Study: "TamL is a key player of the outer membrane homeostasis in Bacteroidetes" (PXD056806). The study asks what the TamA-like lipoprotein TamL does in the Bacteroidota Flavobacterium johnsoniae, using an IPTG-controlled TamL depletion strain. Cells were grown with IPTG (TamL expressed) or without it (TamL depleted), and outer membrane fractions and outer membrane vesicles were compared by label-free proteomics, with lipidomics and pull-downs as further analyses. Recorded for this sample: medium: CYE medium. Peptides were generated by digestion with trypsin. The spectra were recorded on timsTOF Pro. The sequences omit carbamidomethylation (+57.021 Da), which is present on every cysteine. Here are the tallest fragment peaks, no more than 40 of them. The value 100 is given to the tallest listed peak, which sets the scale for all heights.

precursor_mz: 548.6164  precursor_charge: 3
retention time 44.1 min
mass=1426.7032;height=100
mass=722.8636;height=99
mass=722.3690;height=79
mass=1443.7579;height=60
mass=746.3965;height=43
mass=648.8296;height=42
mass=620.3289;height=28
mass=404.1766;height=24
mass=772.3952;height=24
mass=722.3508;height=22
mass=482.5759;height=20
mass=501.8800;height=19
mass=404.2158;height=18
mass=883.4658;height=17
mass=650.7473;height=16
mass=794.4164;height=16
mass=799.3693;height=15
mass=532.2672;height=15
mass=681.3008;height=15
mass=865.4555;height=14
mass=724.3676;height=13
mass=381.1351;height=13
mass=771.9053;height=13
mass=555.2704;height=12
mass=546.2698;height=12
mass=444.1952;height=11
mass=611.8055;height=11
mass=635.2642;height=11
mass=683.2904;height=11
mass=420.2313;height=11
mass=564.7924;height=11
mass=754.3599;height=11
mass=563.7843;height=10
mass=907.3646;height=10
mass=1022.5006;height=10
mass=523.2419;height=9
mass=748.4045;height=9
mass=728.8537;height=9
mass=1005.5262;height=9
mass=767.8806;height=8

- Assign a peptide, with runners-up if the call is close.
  {"TVFGLENHTIQEGAK": "near certain"}

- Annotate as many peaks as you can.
  404.2158 [y_4] | 532.2672 [y_5] | 746.3965 [y_7] | 883.4658 [y_8] | 563.7843 [y_10++] | 620.3289 [y_11++] | 648.8296 [y_12++] | 722.3690 [y_13++] | 771.9053 [y_14++] | 1426.7032 [b_13] | 865.4555 [y_8-H2O] | 555.2704 [y_10-NH3++] | 611.8055 [b_11-H2O++]

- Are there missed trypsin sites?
  None.

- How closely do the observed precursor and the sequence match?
  -2.5 ppm, based on a calculated m/z of 548.6178.

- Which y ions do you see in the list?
  y4, y5, y7, y8, y10, y11, y12, y13 and y14.

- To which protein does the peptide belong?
  Dihydroorotase (SAMN05444388_105193, A0A1M5P0L5), residues 352 to 366.